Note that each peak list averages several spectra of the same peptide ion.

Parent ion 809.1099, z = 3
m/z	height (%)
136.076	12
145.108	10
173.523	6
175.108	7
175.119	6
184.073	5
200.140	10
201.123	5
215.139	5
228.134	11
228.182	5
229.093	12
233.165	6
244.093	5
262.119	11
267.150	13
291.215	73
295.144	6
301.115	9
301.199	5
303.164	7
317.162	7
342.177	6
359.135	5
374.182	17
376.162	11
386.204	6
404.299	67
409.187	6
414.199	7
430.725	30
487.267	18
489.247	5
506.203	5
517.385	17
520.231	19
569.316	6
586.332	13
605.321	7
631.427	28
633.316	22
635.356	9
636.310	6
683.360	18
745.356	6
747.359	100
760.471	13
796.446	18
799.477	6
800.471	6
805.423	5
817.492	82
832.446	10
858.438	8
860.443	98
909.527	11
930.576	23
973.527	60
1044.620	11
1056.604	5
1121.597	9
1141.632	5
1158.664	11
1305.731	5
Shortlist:
  [iTRAQ4plex]-M[Oxidation]NNLNILFFNNLGENILK[iTRAQ4plex] (prob. 99%)
Modifications: an iTRAQ 4-plex tag on the N-terminus, oxidation on M1 and an iTRAQ 4-plex tag on K18
Elemental formula: C104[13C]6H177N27[15N]2O30S
Theoretical neutral mass: 2424.3079 Da
Matched intensity: 80%
Peaks accounted for:
145.108 → tag ion
200.140 → NL-CO internal
228.134 → NL internal
229.093 → NN internal
244.093 → EN internal
262.119 → FN internal
267.150 → FF-CO internal
291.215 → y1
295.144 → FF internal
301.115 → GEN internal
342.177 → NNL internal
376.162 → FNN internal
404.299 → y2
409.187 → FFN internal
414.199 → NLGE internal
489.247 → FNNL internal
517.385 → y3
520.231 → b3
569.316 → b4-CH4SO
605.321 → a4
631.427 → y4
633.316 → b4
683.360 → b5-CH4SO
747.359 → b5
760.471 → y5
796.446 → b6-CH4SO
799.477 → y6-H2O
800.471 → y6-NH3
817.492 → y6
832.446 → a6
860.443 → b6
909.527 → b7-CH4SO
930.576 → y7
973.527 → b7
1044.620 → y8
1056.604 → b8-CH4SO
1141.632 → y9-NH3
1158.664 → y9
1305.731 → y10

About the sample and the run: The sample analysed here came from Plasmodium falciparum. Ions fragmented via HCD.